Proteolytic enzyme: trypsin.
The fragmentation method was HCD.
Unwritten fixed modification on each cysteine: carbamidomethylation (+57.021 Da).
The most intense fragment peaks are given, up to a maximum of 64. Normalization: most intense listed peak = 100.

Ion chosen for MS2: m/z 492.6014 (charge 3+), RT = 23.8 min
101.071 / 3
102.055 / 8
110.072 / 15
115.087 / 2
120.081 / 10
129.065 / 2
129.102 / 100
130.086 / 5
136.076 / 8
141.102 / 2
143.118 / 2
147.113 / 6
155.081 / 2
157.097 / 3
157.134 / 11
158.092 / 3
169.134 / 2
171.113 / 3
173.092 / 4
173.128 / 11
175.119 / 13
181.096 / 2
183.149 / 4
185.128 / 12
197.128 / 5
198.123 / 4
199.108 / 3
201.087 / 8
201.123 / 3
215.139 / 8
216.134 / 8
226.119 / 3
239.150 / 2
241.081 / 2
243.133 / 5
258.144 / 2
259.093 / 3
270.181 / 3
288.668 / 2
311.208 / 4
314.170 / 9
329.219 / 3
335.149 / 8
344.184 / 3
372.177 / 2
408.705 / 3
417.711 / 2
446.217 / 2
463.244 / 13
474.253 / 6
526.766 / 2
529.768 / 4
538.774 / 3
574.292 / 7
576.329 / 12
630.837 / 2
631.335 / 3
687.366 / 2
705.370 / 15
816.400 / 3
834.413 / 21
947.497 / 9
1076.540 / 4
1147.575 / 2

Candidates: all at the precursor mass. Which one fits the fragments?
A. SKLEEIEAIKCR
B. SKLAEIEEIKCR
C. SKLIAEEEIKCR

B: SKLAEIEEIKCR.

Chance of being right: 0.99
Interpreted peaks: 834.413 (y6), 705.370 (y5), 175.119 (y1), 463.244 (y3), 576.329 (y4), 314.170 (int LAE), 947.497 (y7), 102.055 (imm(E)), 216.134 (b2), 335.149 (y2), 574.292 (y9++), 474.253 (y7++), 1076.540 (y8), 311.208 (b3-H2O), 529.768 (y8-H2O++), 198.123 (b2-H2O), 329.219 (b3), 538.774 (y8++), 408.705 (y6-H2O++), 816.400 (y6-H2O), 344.184 (y5-H2O++), 158.092 (y1-NH3), 631.335 (y10++ isotope), 199.108 (b2-NH3), 687.366 (y5-H2O), 372.177 (int EIE), 288.668 (y4++), 1147.575 (y9), 446.217 (y3-NH3), 630.837 (y10++), 417.711 (y6++)